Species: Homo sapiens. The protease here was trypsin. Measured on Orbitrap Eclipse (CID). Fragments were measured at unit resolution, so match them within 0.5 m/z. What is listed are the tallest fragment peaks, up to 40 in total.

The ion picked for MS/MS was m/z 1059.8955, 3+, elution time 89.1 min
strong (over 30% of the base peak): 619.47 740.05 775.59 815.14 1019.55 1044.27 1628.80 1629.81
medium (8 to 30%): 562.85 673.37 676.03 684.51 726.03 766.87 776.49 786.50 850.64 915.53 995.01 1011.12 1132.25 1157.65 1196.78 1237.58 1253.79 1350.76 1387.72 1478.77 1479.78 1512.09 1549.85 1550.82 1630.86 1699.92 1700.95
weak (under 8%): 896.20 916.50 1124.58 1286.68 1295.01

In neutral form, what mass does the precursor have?
Neutral mass: 3176.665 Da; formula: (m/z − 1.00728) × 3.

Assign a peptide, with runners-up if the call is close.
{"[TMTpro]-RGDESQFLLQAPGSTELEELTVQVAR": "near certain"}

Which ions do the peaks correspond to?
- y6, 673.37
- y7, 786.50
- y8, 915.53
- y10, 1157.65
- y11, 1286.68
- y12, 1387.72
- y14²⁺, 766.87
- y15, 1628.80
- y15²⁺, 815.14
- y16, 1699.92
- y16²⁺, 850.64
- b7, 1124.58
- b7²⁺, 562.85
- b8, 1237.58
- b8²⁺, 619.47
- b9, 1350.76
- b9²⁺, 676.03
- b10, 1478.77
- b10²⁺, 740.05
- b11, 1549.85
- b11²⁺, 775.59
- b14²⁺, 896.20
- b16²⁺, 1011.12
- b18²⁺, 1132.25
- b19²⁺, 1196.78
- y8 13C, 916.50
- b10 13C, 1479.78
- b11 13C, 1550.82
- y15 13C, 1629.81
- y16 13C, 1700.95

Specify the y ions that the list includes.
y6, y7, y8, y10, y11, y12, y14, y15 and y16.

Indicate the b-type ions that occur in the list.
b7, b8, b9, b10, b11, b14, b16, b18 and b19.

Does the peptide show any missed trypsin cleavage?
1, on the C-terminal side of R1.

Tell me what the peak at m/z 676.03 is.
Assignment for m/z 676.03: b9²⁺, i.e. the first 9 residues (RGDESQFLL), charge 2+.